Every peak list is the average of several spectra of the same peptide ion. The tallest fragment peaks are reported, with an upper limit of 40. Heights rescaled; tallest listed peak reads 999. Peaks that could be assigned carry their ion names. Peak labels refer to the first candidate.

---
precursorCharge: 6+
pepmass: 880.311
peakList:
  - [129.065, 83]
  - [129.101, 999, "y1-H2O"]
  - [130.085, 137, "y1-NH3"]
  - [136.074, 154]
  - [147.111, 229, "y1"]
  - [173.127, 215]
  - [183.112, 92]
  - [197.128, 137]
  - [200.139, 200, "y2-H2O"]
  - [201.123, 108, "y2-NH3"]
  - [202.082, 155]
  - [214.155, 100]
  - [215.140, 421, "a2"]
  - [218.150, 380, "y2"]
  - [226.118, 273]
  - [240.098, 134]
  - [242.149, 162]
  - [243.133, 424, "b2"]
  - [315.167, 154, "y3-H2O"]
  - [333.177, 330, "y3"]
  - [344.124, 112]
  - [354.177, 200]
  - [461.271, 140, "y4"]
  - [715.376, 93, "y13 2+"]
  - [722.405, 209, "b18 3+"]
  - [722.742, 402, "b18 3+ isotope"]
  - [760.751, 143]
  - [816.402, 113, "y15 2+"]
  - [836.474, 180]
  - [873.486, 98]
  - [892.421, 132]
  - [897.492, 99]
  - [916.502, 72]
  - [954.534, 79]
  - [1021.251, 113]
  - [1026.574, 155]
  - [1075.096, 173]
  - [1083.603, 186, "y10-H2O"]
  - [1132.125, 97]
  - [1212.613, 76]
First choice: IEISELNRVIQRLRSEIDNVKKQISNLQQSISDAEQRGENALKDAK
Confidence: low
Also possible: n/a

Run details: In terms of species, the sample is from Homo sapiens. Ion dissociation was performed by HCD.